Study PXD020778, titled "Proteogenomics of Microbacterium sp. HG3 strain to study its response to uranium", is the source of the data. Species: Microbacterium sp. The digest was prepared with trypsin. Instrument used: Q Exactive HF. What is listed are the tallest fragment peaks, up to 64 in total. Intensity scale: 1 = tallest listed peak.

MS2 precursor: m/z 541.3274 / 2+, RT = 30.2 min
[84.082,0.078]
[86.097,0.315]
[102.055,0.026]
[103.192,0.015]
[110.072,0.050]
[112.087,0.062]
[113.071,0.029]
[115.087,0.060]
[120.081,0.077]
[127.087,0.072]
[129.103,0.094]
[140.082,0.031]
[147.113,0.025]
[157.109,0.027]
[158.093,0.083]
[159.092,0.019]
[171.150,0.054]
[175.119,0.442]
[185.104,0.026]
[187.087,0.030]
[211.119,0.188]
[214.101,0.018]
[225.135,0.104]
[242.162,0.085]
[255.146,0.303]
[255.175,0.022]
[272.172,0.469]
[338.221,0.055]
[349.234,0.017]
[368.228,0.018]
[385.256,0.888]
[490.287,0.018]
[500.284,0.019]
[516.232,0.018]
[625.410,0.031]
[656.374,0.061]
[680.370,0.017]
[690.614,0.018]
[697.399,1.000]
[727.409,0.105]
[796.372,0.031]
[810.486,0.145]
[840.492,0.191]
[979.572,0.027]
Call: MRPRRLPR (moderate, 70%)
Neutral mass: 1080.640 Da
Annotation: 175.119 = y1 | 272.172 = y2 | 385.256 = y3 | 349.234 = y5^2 | 697.399 = b5 | 810.486 = b6 | 157.109 = y1-H2O | 158.093 = y1-NH3 | 255.146 = y2-NH3 | 368.228 = y3-NH3 | 680.370 = b5-NH3 | 86.097 = L/I immonium | 112.087 = R-NH3 immonium